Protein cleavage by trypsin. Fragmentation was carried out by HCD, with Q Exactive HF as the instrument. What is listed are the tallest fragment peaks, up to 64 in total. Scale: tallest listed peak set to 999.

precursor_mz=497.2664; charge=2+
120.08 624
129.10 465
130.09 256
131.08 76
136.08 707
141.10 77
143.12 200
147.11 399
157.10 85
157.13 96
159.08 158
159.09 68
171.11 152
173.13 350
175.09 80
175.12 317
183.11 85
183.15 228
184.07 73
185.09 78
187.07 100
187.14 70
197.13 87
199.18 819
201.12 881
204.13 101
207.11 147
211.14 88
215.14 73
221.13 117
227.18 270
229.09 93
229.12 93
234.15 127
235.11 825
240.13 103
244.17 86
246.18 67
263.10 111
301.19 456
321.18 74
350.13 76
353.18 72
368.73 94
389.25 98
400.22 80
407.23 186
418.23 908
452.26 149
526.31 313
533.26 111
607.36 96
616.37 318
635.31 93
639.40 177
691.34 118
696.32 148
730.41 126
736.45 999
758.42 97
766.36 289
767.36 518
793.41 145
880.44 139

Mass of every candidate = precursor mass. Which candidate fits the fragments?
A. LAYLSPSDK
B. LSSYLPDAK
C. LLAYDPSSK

Best fit: C

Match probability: 0.99
Marked peaks: 147.11 y(1); 234.15 y(2); 321.18 y(3); 418.23 y(4); 533.26 y(5); 696.32 y(6); 767.36 y(7); 880.44 y(8); 227.18 b(2); 129.10 y(1)-H2O; 130.09 y(1)-NH3; 400.22 y(4)-H2O; 199.18 a(2); 350.13 AYD internal; 136.08 imm Y